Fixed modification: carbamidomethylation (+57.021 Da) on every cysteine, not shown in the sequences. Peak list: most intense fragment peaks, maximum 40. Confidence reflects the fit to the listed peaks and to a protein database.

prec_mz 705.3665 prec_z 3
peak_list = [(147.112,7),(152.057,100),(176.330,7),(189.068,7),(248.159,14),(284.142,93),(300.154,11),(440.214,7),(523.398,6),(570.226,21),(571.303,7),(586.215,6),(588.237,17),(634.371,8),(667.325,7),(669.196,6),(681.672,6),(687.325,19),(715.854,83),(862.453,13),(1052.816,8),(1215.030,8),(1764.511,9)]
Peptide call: GTLDALLPPSASESDEALVTK
Conf.: fairly confident
Formula: C91H152N22O35
Precursor mass error: -0.6 ppm
Backbone bonds with an ion: 6 of 20
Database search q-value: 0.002
Source protein: Methyltransferase domain-containing protein (metl-13, Q17539)
Protein positions: 119-139
Species: Caenorhabditis elegans
Neutral mass: 2113.078 Da
Residues the ladder does not order: G1-L6, P9-E13, S14-V19
Peaks accounted for:
147.112 → y1
248.159 → y2
300.154 → internal-LDA
440.214 → b5-H2O
571.303 → b6
667.325 → y13²⁺
715.854 → y14²⁺
862.453 → y8

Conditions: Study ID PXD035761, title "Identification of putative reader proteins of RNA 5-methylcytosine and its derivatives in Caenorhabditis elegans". Sample species: Caenorhabditis elegans. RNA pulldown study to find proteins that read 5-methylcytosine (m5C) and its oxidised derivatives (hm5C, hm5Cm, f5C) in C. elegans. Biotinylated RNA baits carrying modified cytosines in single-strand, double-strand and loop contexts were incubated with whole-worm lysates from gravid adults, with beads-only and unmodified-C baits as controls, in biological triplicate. Conditions of this sample: material: whole worm lysate, RNA bait pulldown; time: gravid adult; medium: NGM plates with E. coli HB101. Cleaved with trypsin. Instrument of acquisition: Q Exactive. Fragment peaks have been charge-reduced to 1+ wherever their charge could be determined.